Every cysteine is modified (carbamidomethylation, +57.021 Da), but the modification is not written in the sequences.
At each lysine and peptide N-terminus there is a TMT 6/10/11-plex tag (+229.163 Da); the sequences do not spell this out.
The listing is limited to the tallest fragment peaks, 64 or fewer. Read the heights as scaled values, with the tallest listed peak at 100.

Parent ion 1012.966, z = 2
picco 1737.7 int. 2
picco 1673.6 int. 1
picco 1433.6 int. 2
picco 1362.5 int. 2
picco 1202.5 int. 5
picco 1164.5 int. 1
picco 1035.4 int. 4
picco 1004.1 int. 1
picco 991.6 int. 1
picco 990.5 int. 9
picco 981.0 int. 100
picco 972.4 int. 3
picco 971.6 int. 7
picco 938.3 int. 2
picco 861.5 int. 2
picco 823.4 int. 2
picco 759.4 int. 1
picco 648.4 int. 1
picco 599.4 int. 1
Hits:
1. SQM[Oxidation]ACPDENVSSGELR, 0.90
Calculated monoisotopic mass: 2023.9142 Da; Intensity explained: 21%; Cleavages seen: 7 of 15; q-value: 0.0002; Protein match: CDK5 regulatory subunit-associated protein 2 (CDK5RAP2, Q96SN8); Protein positions: 245-260
What each peak is: y_9 990.5, y_11 1202.5, b_7 1035.4, b_5 823.4, y_12 1362.5, b_14 1737.7, y_8 861.5, y_13 1433.6, y_6 648.4, b_8 1164.5, y_9 isotope 991.6

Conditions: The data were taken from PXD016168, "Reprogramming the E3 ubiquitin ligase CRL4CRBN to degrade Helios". Sample: Homo sapiens. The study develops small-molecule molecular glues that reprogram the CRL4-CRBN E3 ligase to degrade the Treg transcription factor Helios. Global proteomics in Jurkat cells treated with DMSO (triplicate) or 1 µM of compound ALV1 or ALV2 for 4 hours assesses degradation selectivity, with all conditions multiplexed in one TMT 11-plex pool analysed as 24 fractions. The sample was digested using trypsin. Fragmentation: CID; instrument: Orbitrap Fusion Lumos. Expect fragment mass errors of up to 0.5 m/z.